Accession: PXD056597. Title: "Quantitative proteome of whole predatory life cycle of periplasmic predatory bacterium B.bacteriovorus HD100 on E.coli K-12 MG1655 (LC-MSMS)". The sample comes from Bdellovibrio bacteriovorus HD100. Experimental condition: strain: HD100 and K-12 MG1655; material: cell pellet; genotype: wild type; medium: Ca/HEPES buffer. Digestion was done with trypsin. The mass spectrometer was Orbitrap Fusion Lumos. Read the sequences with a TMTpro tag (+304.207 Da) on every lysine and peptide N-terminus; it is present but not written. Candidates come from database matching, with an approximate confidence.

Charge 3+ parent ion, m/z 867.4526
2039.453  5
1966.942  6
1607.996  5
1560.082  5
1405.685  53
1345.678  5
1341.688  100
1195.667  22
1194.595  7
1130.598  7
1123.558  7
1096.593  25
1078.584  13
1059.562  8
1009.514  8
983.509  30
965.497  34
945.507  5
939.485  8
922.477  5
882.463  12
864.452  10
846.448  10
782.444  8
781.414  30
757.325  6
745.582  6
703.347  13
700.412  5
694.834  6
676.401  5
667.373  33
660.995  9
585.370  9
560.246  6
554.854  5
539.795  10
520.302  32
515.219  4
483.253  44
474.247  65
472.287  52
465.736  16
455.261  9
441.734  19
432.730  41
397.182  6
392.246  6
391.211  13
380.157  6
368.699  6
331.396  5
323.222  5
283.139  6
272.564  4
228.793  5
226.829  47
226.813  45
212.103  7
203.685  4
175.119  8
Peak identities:
  175.12 y1
  472.29 y4
  585.37 y5
  846.45 y7
  1009.51 y8
  1123.56 y9
  1194.60 y10
  1405.69 y12
  703.35 y12^2
  392.25 b1
  520.30 b2
  667.37 b3
  781.41 b4
  882.46 b5
  983.51 b6
  1096.59 b7
  1195.67 b8
  455.26 y4-NH3
  945.51 y8-CH4SO
  1059.56 y9-CH4SO
  1130.60 y10-CH4SO
  1341.69 y12-CH4SO
  694.83 y12-NH3^2
  864.45 b5-H2O
  965.50 b6-H2O
  1078.58 b7-H2O
  212.10 int PN
  283.14 int PNA
  397.18 int PNAN
  560.25 int PNANY
Ranking: {"SQFNTTLVPNANYNM(+15.99)IPLSR": "99%"}
PTMs: oxidation on M15; Molecular formula: C108[13C]7H183N29[15N]2O35S; Calculated monoisotopic mass: 2599.3389 Da; Matched intensity: 58%; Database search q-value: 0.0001; Organism: Bdellovibrio bacteriovorus; Order taken from the database: P9-N10, N14-M15, P17-S19